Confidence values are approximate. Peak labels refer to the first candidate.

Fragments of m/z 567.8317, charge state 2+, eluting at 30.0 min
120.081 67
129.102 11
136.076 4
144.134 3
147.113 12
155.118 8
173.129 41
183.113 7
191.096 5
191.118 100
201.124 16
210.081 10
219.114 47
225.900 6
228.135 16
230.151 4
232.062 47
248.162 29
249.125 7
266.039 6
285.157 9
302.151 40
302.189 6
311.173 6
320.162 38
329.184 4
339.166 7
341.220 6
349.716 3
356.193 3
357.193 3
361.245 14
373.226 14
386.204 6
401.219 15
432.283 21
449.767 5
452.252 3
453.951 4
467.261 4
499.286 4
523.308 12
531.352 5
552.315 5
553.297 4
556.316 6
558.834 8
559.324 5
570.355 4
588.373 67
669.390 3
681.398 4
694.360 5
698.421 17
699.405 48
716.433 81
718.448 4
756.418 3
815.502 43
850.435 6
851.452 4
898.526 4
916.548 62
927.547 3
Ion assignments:
m/z 147.11: y1
m/z 248.16: y2
m/z 361.25: y3
m/z 432.28: y4
m/z 531.35: y5
m/z 588.37: y6
m/z 716.43: y7
m/z 815.50: y8
m/z 916.55: y9
m/z 219.11: b2
m/z 320.16: b3
m/z 129.10: y1-H2O
m/z 230.15: y2-H2O
m/z 698.42: y7-H2O
m/z 699.41: y7-NH3
m/z 349.72: y7-H2O++
m/z 523.31: y10-H2O++
m/z 302.15: b3-H2O
m/z 401.22: b4-H2O
m/z 191.12: a2
m/z 559.32: precursor-NH3++
m/z 173.13: int TV-CO
m/z 183.11: int TV-H2O
m/z 201.12: int TV
m/z 228.14: int VQ
m/z 249.13: int FT
m/z 285.16: int VQG
m/z 311.17: int TVQ-H2O
m/z 329.18: int TVQ
m/z 341.22: int GVAL
m/z 356.19: int QGVA
m/z 386.20: int TVQG
m/z 120.08: Imm-F
Best candidate: AFTVQGVALTK, 0.99
Formula: C52H87N13O15
Calculated monoisotopic mass: 1133.6445 Da
Precursor mass error: +3.9 ppm
Explained intensity: 81%
Bonds covered: 9 of 10
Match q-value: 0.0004
Precursor neutral mass: 1133.649 Da
Order taken from the database: A1-F2

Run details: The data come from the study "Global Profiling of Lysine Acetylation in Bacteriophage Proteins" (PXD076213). Protein digestion was performed with trypsin. MS instrument: Q Exactive HF | fragmentation: HCD.